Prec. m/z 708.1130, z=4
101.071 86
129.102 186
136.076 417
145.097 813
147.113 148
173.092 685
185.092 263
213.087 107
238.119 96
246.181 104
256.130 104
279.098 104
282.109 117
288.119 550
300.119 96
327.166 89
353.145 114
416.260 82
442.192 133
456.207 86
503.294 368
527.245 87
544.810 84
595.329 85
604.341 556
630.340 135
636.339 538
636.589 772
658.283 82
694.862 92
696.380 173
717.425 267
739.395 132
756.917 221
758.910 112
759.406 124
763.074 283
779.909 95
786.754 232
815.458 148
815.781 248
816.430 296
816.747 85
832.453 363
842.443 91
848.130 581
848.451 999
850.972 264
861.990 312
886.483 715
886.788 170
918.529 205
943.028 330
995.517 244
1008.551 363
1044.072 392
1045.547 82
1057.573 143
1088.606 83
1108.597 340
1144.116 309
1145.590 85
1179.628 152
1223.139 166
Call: TADPSAAEAMIAAIKEARDSGNSLGGVVK
Match probability: 90%
Other candidates: none found
Formula: C118H201N35O43S | Monoisotopic mass: 2828.4338 Da | Mass error: -3.9 ppm | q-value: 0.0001 | Source protein: Chorismate synthase (aroC, B2UNJ5) | Taxon: Akkermansia muciniphila
Annotated peaks: 129.102 [y1-H2O] | 145.097 [a2] | 147.113 [y1] | 173.092 [b2] | 185.092 [internal PS] | 213.087 [internal DP] | 238.119 [internal PSA-H2O] | 246.181 [y2] | 256.130 [internal PSA] | 282.109 [internal DPS-H2O] | 288.119 [b3] | 300.119 [internal DPS] | 327.166 [internal PSAA] | 456.207 [internal PSAAE] | 527.245 [internal PSAAEA] | 630.340 [y13²⁺] | 636.339 [y26⁴⁺] | 636.589 [y26⁴⁺ isotope] | 694.862 [y14²⁺] | 696.380 [y21³⁺] | 739.395 [y22³⁺] | 758.910 [y15²⁺] | 759.406 [y15²⁺ isotope] | 763.074 [y23³⁺] | 786.754 [y24³⁺] | 815.458 [y16²⁺] | 850.972 [y17²⁺] | 886.483 [y18²⁺] | 943.028 [y19²⁺] | 1008.551 [y20²⁺] | 1044.072 [y21²⁺] | 1108.597 [y22²⁺] | 1144.116 [y23²⁺] | 1179.628 [y24²⁺] | 1223.139 [y25²⁺]
Probably mixed in: AGTVTEEKKPVTTVAPLLYDLTSLQR [z=4] - 416.260 [y3] | 503.294 [y4] | 604.341 [y5] | 717.425 [y6] | 832.453 [y7] | 995.517 [y8]

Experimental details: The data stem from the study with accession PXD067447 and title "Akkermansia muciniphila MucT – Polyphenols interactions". Source organism: Akkermansia muciniphila ATCC BAA-835. Sample conditions: strain: MucT (ATCC BAA-835); material: cells; medium: basal medium; treatment: vehicle control; time: 21 h. Digestion enzyme: trypsin. Acquisition: HCD on Orbitrap Exploris 480.